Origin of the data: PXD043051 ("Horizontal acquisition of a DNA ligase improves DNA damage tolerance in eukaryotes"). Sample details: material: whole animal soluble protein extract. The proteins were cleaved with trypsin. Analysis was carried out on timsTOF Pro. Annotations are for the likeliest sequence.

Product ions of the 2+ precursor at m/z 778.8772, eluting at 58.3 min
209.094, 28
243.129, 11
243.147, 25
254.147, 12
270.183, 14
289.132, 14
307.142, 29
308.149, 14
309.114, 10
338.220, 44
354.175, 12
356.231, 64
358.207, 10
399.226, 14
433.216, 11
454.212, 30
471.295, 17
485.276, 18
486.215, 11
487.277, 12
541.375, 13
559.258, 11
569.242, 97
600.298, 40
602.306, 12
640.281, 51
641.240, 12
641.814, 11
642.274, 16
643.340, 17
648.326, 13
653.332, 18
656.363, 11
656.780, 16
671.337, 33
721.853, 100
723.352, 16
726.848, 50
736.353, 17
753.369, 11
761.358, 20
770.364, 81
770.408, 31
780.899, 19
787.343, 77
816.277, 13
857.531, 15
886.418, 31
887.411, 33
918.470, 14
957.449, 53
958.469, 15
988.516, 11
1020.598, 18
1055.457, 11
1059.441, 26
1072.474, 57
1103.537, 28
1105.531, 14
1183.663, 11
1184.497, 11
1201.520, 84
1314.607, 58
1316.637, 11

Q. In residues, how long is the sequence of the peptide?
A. Peptide length = 13 residues.

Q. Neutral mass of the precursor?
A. The neutral mass is 1555.740 Da, from (m/z − 1.00728) × 2.

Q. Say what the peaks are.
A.
307.142  y2 +C[Carbamidomethyl]K
454.212  y3 +F
569.242  y4 +D
640.281  y5 +A
787.343  y6 +F
886.418  y7 +V
957.449  y8 +A
1072.474  y9 +D
1201.520  y10 +E
1314.607  y11 +I
721.853  y12^2+ +K
243.147  b2 +NK
356.231  b3 +I
485.276  b4 +E
600.298  b5 +D
671.337  b6 +A
770.408  b7 +V
988.516  b9 +FA
1103.537  b10 +D
289.132  y2-H2O
1055.457  y9-NH3
1184.497  y10-NH3
338.220  b3-H2O
653.332  b6-H2O
753.369  b7-NH3
643.340  a6
770.364  parent-NH3^2+

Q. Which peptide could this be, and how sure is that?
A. NKIEDAVFADFC[Carbamidomethyl]K (prob. 0.99)

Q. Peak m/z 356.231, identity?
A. m/z 356.231 = b3; the first 3 residues (NKI), charge 1+.

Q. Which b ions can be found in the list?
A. b2, b3, b4, b5, b6, b7, b9 and b10.

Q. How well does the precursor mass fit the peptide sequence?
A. Calculation gives m/z 778.8743, hence an error of +3.7 ppm.

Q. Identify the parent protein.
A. Structural maintenance of chromosomes protein (EDS130_LOCUS5709, A0A813SWH6, Adineta ricciae), residues 780 to 792; number of other genes with the same peptide: 9.